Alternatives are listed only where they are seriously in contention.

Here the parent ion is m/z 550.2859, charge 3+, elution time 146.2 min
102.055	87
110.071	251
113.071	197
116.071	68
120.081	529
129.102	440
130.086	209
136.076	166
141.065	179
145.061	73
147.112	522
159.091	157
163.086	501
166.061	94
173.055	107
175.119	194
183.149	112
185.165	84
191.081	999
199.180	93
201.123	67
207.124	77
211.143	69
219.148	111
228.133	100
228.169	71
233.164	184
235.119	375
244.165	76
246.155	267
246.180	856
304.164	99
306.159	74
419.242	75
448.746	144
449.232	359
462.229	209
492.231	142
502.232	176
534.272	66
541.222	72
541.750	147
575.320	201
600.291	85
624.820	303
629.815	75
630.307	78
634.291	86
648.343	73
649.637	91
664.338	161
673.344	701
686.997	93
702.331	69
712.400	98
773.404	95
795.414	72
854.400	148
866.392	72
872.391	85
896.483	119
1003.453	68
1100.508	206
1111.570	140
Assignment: [+43.0058]-FIPHENGVHTIDVK
Match confidence: confident, 99%
Modified residues: carbamylation on the N-terminus | Molecular formula: C74H113N21O22 | Calculated monoisotopic mass: 1647.8369 Da | Error: -0.6 ppm | Share of listed intensity explained: 59% | Protein's organism: Homo sapiens
Peak annotations: {"147.112": "y1+", "246.180": "y2+", "712.400": "y6+", "1111.570": "y10+", "624.820": "y11++", "673.344": "y12++", "449.232": "y12+++", "191.081": "b1+", "304.164": "b2+", "702.331": "b12++", "129.102": "y1-H2O+", "130.086": "y1-NH3+", "228.169": "y2-H2O+", "664.338": "y12-H2O++", "163.086": "a1+", "183.149": "internal-IP-CO", "207.124": "internal-PH-CO", "211.143": "internal-IP", "235.119": "internal-PH", "634.291": "internal-PHENGV", "102.055": "imm(E)", "110.071": "imm(H)", "120.081": "imm(F)"}

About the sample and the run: Sample organism: Homo sapiens. The enzyme used for digestion was trypsin. Method used for fragmentation: HCD.